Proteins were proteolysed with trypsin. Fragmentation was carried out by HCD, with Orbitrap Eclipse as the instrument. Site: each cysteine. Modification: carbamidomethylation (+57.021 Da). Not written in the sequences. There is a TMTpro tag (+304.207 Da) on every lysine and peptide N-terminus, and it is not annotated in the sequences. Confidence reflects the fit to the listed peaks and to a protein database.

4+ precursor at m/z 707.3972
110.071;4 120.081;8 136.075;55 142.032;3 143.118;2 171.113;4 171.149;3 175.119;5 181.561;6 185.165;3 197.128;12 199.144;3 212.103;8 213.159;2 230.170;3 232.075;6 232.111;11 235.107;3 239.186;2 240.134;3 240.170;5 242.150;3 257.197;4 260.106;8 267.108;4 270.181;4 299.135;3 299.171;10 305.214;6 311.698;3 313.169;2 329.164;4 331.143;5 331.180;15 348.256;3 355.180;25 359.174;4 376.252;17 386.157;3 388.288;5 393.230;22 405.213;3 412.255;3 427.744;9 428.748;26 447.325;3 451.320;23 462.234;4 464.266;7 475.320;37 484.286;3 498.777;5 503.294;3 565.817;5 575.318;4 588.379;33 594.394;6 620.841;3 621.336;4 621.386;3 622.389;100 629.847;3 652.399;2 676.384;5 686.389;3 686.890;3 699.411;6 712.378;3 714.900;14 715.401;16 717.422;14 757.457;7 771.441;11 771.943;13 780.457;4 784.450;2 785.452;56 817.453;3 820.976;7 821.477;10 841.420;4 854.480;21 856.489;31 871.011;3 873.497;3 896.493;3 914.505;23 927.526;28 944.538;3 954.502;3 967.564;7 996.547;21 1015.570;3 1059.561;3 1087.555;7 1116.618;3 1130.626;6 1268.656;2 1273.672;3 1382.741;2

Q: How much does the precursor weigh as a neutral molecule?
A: Taking the proton mass 1.00728 off the m/z and then multiplying by 4 gives 2825.560 Da.

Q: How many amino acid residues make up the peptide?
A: It has 19 residues.

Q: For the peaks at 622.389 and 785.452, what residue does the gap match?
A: Gap 163.063: tyrosine (Y), residue mass 163.063.

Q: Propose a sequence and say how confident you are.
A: {"AVFYAACVVLGLQYLHEHK": 0.99}

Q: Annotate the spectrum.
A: y(1) = 451.320, y(2) = 588.379, y(3) = 717.422, y(4) = 854.480, y(4)++ = 427.744, y(5) = 967.564, y(5)++ = 484.286, y(6) = 1130.626, y(6)++ = 565.817, y(7)++ = 629.847, y(8)++ = 686.389, y(9)++ = 714.900, y(10)++ = 771.441, y(11)++ = 820.976, b(1) = 376.252, b(2) = 475.320, b(3) = 622.389, b(4) = 785.452, b(5) = 856.489, b(6) = 927.526, b(7) = 1087.555, y(3)-H2O = 699.411, y(7)-H2O++ = 620.841, y(7)-NH3++ = 621.336, a(1) = 348.256, a(2) = 447.325, a(3) = 594.394, a(4) = 757.457, a(7) = 1059.561, internal LG-CO = 143.118, internal LG = 171.113, internal VV-CO = 171.149, internal VL-CO = 185.165, internal VV = 199.144, internal VL = 213.159, internal AC = 232.075, internal CV-CO = 232.111, internal YA = 235.107, internal LQ = 242.150, internal CV = 260.106, internal HE = 267.108, internal VLG = 270.181, internal GLQ = 299.171, internal ACV = 331.143, internal CVV = 359.174, internal LQY = 405.213, internal LGLQ = 412.255, internal GLQY = 462.234, imm. H = 110.071, imm. F = 120.081, imm. Y = 136.075, tag ion = 305.214, y(8)++ 13C = 686.890, y(9)++ 13C = 715.401, y(10)++ 13C = 771.943, y(11)++ 13C = 821.477

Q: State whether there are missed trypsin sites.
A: It has none.

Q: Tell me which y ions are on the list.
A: y1, y2, y3, y4, y5, y6, y7, y8, y9, y10 and y11.

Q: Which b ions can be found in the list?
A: b1, b2, b3, b4, b5, b6 and b7.